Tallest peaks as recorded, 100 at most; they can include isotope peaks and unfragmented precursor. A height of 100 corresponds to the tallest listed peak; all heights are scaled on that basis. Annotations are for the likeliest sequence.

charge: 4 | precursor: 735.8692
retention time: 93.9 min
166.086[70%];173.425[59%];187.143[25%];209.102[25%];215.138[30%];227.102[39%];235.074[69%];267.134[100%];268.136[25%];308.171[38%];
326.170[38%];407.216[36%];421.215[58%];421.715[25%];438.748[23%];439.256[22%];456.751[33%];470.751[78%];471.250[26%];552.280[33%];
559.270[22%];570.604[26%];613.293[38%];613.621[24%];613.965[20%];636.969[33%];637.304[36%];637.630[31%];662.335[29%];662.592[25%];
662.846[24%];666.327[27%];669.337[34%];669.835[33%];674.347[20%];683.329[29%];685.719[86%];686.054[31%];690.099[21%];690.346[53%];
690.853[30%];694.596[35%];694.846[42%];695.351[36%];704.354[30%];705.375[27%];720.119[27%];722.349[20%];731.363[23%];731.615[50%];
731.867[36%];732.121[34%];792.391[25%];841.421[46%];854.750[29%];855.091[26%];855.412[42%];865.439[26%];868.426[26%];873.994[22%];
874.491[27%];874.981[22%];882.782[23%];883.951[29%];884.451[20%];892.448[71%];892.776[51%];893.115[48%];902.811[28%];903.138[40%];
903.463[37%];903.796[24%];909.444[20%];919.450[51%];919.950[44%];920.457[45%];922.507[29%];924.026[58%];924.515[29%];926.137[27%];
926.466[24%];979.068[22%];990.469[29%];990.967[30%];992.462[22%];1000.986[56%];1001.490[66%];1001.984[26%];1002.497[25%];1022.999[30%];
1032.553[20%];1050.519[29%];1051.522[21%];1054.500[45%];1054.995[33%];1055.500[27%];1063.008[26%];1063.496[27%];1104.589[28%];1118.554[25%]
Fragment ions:
y1	166.086
y2	267.134
y6	705.375
y9	1032.553
y16^2+	883.951
y17^2+	919.450
y18^2+	1000.986
y19^2+	1050.519
y24^3+	902.811
b2	235.074
b6	704.354
b7	841.421
b7^2+	421.215
b8^2+	470.751
b9^2+	552.280
b13^2+	722.349
b15^2+	855.412
b15^3+	570.604
b16^3+	613.293
b17^3+	636.969
b18^2+	990.469
b19^2+	1054.500
b20^2+	1118.554
y18-NH3^2+	992.462
precursor-H2O^4+	731.363
precursor-NH3^4+	731.615
internal-LT-CO	187.143
internal-LT	215.138
internal-PE	227.102
internal-PEV	326.170
internal-PEVL	439.256
y2 isotope	268.136
b7^2+ isotope	421.715
b8^2+ isotope	471.250
b17^3+ isotope	637.304
precursor-NH3^4+ isotope	731.867
precursor-NH3^4+ 2nd isotope	732.121
y16^2+ isotope	884.451
y24^3+ isotope	903.138
y17^2+ isotope	919.950
y17^2+ 2nd isotope	920.457
b18^2+ isotope	990.967
y18^2+ isotope	1001.490
y18^2+ 2nd isotope	1001.984
b19^2+ isotope	1054.995
b19^2+ 2nd isotope	1055.500
Interpretation: SM[Oxidation]IDKLHVYAGPDHEQAAQKPEVLTF
Chance of being right: 99%
Lower-ranked matches: none close
Modifications: oxidation on M2
Chemical formula: C131H202N34O41S
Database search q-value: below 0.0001
Protein match: Large ribosomal subunit protein uL13 (rplM, A0A3E2V8N2)
Residues the ladder does not order: S1-M2, I3-L6, G11-D13, H14-E15, P21-L24

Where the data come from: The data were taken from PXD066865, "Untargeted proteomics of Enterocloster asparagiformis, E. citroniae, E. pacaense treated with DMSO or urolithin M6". The sample: material: cell lysate; treatment: vehicle (DMSO); time: 4 h. The digesting enzyme was trypsin. The peptides were measured on Orbitrap Fusion.